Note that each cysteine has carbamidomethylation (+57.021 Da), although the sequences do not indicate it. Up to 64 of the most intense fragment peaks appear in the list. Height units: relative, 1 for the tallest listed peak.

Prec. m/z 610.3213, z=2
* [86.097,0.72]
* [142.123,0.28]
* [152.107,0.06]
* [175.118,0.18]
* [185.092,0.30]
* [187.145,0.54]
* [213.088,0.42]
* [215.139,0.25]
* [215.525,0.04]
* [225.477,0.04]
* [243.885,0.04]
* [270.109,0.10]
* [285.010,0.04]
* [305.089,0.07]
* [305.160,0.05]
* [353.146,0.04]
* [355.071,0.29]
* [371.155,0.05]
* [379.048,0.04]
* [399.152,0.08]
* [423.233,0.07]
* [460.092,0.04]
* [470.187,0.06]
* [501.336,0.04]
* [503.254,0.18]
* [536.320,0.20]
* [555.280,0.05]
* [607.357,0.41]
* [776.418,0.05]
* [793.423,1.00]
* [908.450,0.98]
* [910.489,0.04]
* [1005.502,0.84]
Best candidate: ITPDGEALTFR [0.99]
Modifications: none | Chemical formula: C54H86N14O18 | Precursor error: +2.9 ppm | Explained intensity: 85% | Bond coverage: 7 of 10 | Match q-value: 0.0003 | Organism: Sordaria macrospora | Neutral mass: 1218.628 Da
Peak identities:
| m/z | ion |
|---|---|
| 175.118 | y1 |
| 423.233 | y3 |
| 536.320 | y4 |
| 607.357 | y5 |
| 793.423 | y7 |
| 908.450 | y8 |
| 1005.502 | y9 |
| 503.254 | y9^2 |
| 215.139 | b2 |
| 305.160 | y2-NH3 |
| 187.145 | a2 |
| 185.092 | int(PD-CO) |
| 213.088 | int(PD) |
| 270.109 | int(PDG) |
| 371.155 | int(TPDG) |
| 399.152 | int(PDGE) |
| 470.187 | int(PDGEA) |
| 86.097 | immonium L/I |

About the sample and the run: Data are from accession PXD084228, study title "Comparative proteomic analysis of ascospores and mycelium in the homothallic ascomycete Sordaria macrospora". Organism(s): Sordaria macrospora. Sample details: genotype: wild type; medium: SWG medium. Digestion protease: trypsin. The peptide ions were fragmented by HCD; the mass spectrometer was Q Exactive HF.